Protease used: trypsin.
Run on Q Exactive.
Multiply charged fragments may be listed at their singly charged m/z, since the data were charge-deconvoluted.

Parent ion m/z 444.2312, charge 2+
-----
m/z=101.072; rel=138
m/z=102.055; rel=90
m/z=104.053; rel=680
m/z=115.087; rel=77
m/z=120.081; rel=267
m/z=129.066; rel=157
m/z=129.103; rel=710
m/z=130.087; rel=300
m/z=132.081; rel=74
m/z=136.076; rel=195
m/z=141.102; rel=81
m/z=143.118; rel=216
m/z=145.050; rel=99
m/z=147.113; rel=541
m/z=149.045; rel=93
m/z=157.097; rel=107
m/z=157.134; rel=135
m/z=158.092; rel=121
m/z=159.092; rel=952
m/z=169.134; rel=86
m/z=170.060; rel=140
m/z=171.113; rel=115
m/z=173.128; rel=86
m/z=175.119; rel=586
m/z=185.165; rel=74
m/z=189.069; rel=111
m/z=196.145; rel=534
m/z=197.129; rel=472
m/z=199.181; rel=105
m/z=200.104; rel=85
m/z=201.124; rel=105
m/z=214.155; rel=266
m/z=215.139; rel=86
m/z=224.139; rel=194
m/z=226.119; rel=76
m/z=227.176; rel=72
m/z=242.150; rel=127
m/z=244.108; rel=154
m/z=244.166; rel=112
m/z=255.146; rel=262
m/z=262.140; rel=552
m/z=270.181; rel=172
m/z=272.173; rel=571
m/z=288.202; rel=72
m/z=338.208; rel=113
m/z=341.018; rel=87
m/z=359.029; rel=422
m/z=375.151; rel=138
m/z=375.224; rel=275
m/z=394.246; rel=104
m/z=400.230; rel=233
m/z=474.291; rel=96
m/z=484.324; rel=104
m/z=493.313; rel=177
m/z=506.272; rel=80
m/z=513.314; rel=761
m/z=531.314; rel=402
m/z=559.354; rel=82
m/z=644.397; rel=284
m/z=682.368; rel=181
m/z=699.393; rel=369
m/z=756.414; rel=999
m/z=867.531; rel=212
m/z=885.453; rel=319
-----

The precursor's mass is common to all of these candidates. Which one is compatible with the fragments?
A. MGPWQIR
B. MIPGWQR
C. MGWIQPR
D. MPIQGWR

C fits best.

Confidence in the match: 99%
Fragment ions: 101.07 is immonium Q, 104.05 is immonium M, 158.09 is y1-17, 159.09 is immonium W, 175.12 is y1, 189.07 is b2, 255.15 is y2-17, 272.17 is y2, 375.15 is b3, 400.23 is y3, 513.31 is y4, 682.37 is y5-17, 699.39 is y5, 756.41 is y6